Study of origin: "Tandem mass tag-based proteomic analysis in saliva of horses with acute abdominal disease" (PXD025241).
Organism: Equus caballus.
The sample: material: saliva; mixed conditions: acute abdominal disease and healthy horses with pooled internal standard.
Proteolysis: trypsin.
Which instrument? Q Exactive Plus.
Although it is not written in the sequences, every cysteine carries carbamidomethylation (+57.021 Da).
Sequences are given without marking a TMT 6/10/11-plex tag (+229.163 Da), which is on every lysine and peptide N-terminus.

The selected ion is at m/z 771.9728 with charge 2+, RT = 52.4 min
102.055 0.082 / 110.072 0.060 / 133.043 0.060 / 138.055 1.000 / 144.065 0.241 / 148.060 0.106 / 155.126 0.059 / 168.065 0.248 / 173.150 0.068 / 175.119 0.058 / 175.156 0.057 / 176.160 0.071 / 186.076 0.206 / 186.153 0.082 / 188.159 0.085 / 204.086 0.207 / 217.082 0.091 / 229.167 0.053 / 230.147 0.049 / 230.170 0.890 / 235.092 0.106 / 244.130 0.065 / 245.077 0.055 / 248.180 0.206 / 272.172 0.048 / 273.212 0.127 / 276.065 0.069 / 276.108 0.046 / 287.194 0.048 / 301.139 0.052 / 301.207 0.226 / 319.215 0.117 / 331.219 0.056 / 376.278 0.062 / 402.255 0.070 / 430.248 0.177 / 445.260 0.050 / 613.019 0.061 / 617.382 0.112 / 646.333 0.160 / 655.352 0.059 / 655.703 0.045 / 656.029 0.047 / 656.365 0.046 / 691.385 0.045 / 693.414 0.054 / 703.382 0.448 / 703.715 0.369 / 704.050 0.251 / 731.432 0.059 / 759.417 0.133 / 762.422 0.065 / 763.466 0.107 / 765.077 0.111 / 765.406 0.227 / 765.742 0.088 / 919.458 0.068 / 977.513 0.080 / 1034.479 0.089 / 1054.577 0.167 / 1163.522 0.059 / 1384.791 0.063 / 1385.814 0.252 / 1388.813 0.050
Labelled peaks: 175.119: y1+; 272.172: y2+; 655.352: y6+; 331.219: b1+; 763.466: precursor-NH3++; 230.170: tag ion
Candidate sequences:
1. TISKPTGQPR, uncertain, 60%